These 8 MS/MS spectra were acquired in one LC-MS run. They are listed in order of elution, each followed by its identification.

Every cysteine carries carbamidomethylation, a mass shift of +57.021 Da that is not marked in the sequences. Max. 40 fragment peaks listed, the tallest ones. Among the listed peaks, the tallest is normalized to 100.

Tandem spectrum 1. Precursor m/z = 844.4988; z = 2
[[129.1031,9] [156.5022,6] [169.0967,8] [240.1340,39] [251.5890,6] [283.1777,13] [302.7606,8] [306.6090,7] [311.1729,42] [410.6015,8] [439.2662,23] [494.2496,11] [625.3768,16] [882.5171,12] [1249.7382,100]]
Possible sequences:
* APAAKPAAKPAATKAPAR (90%)
Peak identities:
[[129.1031,9](?) [156.5022,6](?) [169.0967,8](b2) [240.1340,39](b3) [251.5890,6](?) [283.1777,13](a4) [302.7606,8](?) [306.6090,7](?) [311.1729,42](b4) [410.6015,8](?) [439.2662,23](b5) [494.2496,11](?) [625.3768,16](y13 2+) [882.5171,12](y9) [1249.7382,100](y13)]

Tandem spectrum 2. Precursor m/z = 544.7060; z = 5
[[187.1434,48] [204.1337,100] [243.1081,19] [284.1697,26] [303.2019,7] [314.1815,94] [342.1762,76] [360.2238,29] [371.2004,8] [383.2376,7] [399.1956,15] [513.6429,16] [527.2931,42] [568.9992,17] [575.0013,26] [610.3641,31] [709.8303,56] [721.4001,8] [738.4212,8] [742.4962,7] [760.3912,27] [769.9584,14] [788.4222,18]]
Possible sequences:
* TGKPVNIKKPQFLSPSQMQNIVHK (90%)
Peak identities:
[[187.1434,48](?) [204.1337,100](?) [243.1081,19](?) [284.1697,26](y2) [303.2019,7](?) [314.1815,94](?) [342.1762,76](?) [360.2238,29](?) [371.2004,8](?) [383.2376,7](y3) [399.1956,15](?) [513.6429,16](b14 3+) [527.2931,42](?) [568.9992,17](?) [575.0013,26](b16 3+) [610.3641,31](y5) [709.8303,56](?) [721.4001,8](y6-NH3) [738.4212,8](y6) [742.4962,7](?) [760.3912,27](?) [769.9584,14](b14 2+) [788.4222,18](?)]

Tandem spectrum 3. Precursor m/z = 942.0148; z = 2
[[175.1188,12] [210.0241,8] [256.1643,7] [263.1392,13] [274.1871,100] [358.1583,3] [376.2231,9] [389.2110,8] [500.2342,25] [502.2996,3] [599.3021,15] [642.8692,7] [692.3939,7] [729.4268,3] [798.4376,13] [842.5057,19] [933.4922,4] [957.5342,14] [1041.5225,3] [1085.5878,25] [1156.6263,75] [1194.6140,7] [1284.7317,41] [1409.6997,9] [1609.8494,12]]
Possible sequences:
* AALEDVKAQDIQVIDVR (99%)
Peak identities:
[[175.1188,12](y1) [210.0241,8](?) [256.1643,7](b3) [263.1392,13](?) [274.1871,100](y2) [358.1583,3](internal LED) [376.2231,9](?) [389.2110,8](y3) [500.2342,25](b5) [502.2996,3](y4) [599.3021,15](b6) [642.8692,7](y11 2+) [692.3939,7](y12 2+) [729.4268,3](y6) [798.4376,13](b8) [842.5057,19](y7) [933.4922,4](precursor-NH3 2+) [957.5342,14](y8) [1041.5225,3](b10) [1085.5878,25](y9) [1156.6263,75](y10) [1194.6140,7](?) [1284.7317,41](y11) [1409.6997,9](?) [1609.8494,12](b15)]

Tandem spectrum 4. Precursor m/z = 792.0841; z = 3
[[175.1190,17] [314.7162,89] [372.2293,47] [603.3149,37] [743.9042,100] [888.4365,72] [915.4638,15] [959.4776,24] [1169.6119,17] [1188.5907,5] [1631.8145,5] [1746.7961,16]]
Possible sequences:
* FQRLPMDAPLPSYDDALLRR (90%)
Peak identities:
[[175.1190,17](y1) [314.7162,89](y5 2+) [372.2293,47](y6 2+) [603.3149,37](y10 2+) [743.9042,100](y13 2+) [888.4365,72](b7) [915.4638,15](y16 2+) [959.4776,24](b8) [1169.6119,17](b10) [1188.5907,5](y10-NH3) [1631.8145,5](?) [1746.7961,16](?)]

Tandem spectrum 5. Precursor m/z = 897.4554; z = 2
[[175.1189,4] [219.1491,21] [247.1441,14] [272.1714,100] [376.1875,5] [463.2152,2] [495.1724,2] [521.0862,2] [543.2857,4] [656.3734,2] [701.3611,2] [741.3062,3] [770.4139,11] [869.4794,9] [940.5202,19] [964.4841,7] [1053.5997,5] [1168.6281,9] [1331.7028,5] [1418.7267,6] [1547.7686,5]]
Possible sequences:
* FVESYDIAVNLGVDPR (99%)
Peak identities:
[[175.1189,4](y1) [219.1491,21](a2) [247.1441,14](b2) [272.1714,100](y2) [376.1875,5](b3) [463.2152,2](b4) [495.1724,2](internal ESYD) [521.0862,2](?) [543.2857,4](y5) [656.3734,2](y6) [701.3611,2](y13-NH3 2+) [741.3062,3](b6) [770.4139,11](y7) [869.4794,9](y8) [940.5202,19](y9) [964.4841,7](?) [1053.5997,5](y10) [1168.6281,9](y11) [1331.7028,5](y12) [1418.7267,6](y13) [1547.7686,5](y14)]

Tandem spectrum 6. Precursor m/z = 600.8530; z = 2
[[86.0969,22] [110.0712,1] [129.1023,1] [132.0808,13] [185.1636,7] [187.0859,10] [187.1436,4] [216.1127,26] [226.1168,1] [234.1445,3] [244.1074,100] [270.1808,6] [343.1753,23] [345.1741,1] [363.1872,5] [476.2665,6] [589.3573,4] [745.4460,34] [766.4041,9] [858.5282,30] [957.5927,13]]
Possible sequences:
* GWVIGVLLESK (99%)
Peak identities:
[[86.0969,22](imm. L/I) [110.0712,1](?) [129.1023,1](y1-H2O) [132.0808,13](?) [185.1636,7](?) [187.0859,10](?) [187.1436,4](?) [216.1127,26](a2) [226.1168,1](?) [234.1445,3](y2) [244.1074,100](b2) [270.1808,6](internal VIG) [343.1753,23](b3) [345.1741,1](y3-H2O) [363.1872,5](y3) [476.2665,6](y4) [589.3573,4](y5) [745.4460,34](y7) [766.4041,9](?) [858.5282,30](y8) [957.5927,13](y9)]

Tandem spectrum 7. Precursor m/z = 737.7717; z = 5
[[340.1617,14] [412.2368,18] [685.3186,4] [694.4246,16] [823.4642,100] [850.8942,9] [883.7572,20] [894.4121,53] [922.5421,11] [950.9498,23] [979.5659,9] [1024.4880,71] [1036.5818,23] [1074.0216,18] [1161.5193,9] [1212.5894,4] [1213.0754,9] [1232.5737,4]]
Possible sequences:
* VIRVPEEVGGPGANYVFLSSMIHAHADDLFQGMK (90%)
Peak identities:
[[340.1617,14](internal PGAN) [412.2368,18](b7 2+) [685.3186,4](y12 2+) [694.4246,16](b6) [823.4642,100](b7) [850.8942,9](y15 2+) [883.7572,20](y24 3+) [894.4121,53](y16 2+) [922.5421,11](b8) [950.9498,23](y17 2+) [979.5659,9](b9) [1024.4880,71](y9) [1036.5818,23](b10) [1074.0216,18](y19 2+) [1161.5193,9](y10) [1212.5894,4](y21 2+) [1213.0754,9](?) [1232.5737,4](y11)]

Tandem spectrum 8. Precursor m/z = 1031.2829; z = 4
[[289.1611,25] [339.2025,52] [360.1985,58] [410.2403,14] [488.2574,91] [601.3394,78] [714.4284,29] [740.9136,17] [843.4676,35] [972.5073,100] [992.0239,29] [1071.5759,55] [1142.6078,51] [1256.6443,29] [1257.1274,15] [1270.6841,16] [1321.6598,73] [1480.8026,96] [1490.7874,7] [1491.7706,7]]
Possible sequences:
* IEDYKKPNAGIIFPNPNAPTGCLMPLQAVEELLQANR (90%)
Peak identities:
[[289.1611,25](y2) [339.2025,52](internal PLQ) [360.1985,58](y3) [410.2403,14](internal PLQA) [488.2574,91](y4) [601.3394,78](y5) [714.4284,29](y6) [740.9136,17](y13 2+) [843.4676,35](y7) [972.5073,100](y8) [992.0239,29](b18 2+) [1071.5759,55](y9) [1142.6078,51](y10) [1256.6443,29](?) [1257.1274,15](?) [1270.6841,16](y11) [1321.6598,73](b24 2+) [1480.8026,96](y13) [1490.7874,7](?) [1491.7706,7](?)]

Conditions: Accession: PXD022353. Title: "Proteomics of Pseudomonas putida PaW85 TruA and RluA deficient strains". The origin of the sample is Pseudomonas putida KT2440. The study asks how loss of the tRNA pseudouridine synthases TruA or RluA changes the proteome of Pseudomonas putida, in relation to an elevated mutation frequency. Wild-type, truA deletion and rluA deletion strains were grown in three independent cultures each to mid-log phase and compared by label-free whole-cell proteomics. The sample: strain: PaW85 (KT2440 isogenic); material: whole cells; genotype: truA deletion; medium: M9 glucose + casamino acids; time: mid-log phase. Enzyme used for proteolysis: trypsin. The instrument used was LTQ Orbitrap XL.